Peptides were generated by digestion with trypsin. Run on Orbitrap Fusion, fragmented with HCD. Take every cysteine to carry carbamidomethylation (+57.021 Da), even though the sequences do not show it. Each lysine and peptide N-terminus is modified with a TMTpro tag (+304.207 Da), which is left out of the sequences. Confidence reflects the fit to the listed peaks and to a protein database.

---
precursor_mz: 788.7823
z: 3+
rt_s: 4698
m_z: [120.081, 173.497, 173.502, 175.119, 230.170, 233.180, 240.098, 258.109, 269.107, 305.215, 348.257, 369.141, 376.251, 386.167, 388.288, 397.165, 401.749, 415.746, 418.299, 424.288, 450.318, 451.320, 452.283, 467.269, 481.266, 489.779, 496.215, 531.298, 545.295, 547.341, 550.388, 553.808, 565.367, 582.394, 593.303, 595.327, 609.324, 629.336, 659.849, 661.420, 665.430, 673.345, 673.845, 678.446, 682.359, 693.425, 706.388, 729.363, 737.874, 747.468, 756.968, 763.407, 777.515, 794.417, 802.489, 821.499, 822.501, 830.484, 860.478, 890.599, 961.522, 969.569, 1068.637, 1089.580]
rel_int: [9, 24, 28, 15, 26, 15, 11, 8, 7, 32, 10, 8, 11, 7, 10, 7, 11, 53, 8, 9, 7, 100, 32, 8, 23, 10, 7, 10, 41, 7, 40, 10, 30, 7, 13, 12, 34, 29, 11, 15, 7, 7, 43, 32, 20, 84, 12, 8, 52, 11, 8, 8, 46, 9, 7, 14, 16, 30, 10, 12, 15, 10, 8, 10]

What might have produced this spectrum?
FLQHMQQEQIVQVK
Estimated confidence: near certain, 99%

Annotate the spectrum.
imm. F at 120.081; internal QE-H2O at 240.098; internal QE at 258.109; internal HM at 269.107; cleaved tag at 305.215; internal QQE at 386.167; internal QHM at 397.165; b4²⁺ at 415.746; a1 at 424.288; y1 at 451.320; b1 at 452.283; b5²⁺ at 481.266; b6²⁺ at 545.295; y2 at 550.388; b2 at 565.367; b7²⁺ at 609.324; y3-NH3 at 661.420; a3 at 665.430; b8²⁺ at 673.845; y3 at 678.446; b3 at 693.425; b9-NH3²⁺ at 729.363; b9²⁺ at 737.874; y4 at 777.515; b10²⁺ at 794.417; a4 at 802.489; b4 at 830.484; y5 at 890.599; b5 at 961.522; b6 at 1089.580
Likely interfering peptide: ACGLGEGDTEVFPTLHVVR [z=3] - y1 at 175.119; b3 at 593.303; b4 at 706.388; b5 at 763.407; y7 at 821.499